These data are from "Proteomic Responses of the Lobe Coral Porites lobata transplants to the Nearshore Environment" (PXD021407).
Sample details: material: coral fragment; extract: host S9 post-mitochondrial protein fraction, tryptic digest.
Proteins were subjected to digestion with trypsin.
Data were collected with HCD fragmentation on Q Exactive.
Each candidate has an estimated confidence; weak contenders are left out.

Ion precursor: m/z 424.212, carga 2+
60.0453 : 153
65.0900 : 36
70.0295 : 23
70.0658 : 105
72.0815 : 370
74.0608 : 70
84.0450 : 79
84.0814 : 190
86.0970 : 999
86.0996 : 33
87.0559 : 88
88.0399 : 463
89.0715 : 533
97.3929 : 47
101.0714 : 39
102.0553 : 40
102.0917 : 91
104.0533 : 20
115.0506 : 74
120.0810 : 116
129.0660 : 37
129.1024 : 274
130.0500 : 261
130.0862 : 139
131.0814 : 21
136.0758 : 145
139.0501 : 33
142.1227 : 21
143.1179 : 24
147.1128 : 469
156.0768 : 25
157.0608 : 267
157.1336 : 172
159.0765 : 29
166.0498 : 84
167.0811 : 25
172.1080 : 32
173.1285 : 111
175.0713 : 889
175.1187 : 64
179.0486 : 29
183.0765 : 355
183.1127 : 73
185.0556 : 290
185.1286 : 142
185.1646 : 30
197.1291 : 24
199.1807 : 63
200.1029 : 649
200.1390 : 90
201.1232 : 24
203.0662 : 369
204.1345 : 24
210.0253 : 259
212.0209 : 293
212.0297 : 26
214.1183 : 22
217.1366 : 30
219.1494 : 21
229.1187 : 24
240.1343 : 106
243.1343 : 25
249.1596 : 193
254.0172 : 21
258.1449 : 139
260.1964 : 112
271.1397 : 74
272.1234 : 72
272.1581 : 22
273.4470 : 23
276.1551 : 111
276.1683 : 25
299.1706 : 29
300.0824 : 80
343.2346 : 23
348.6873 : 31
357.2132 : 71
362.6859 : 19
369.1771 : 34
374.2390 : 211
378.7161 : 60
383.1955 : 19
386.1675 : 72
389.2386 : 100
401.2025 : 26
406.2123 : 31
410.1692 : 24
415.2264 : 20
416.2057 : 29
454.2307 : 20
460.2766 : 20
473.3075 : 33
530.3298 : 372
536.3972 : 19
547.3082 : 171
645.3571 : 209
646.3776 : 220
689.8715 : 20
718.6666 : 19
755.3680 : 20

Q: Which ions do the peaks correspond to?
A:
* 60.0453 = immonium S
* 72.0815 = immonium V
* 84.0814 = immonium K-NH3
* 86.0970 = immonium L/I
* 87.0559 = immonium N
* 88.0399 = a1
* 129.1024 = y1-H2O
* 130.0862 = y1-NH3
* 147.1128 = y1
* 175.0713 = a2
* 185.0556 = b2-H2O
* 203.0662 = b2
* 214.1183 = VN internal
* 260.1964 = y2
* 271.1397 = GVN internal
* 272.1234 = DGV internal
* 300.0824 = b3-H2O
* 357.2132 = y3-NH3
* 374.2390 = y3
* 386.1675 = DGVN internal
* 473.3075 = y4
* 530.3298 = y5
* 645.3571 = y6

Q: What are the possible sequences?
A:
1. DSDGVNIK [0.99]

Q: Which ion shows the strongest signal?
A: The signal at m/z 86.0970 corresponds to immonium L/I, namely the immonium ion of leucine or isoleucine.

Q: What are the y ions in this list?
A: y1, y2, y3, y4, y5 and y6.

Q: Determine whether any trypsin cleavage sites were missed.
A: No site was missed.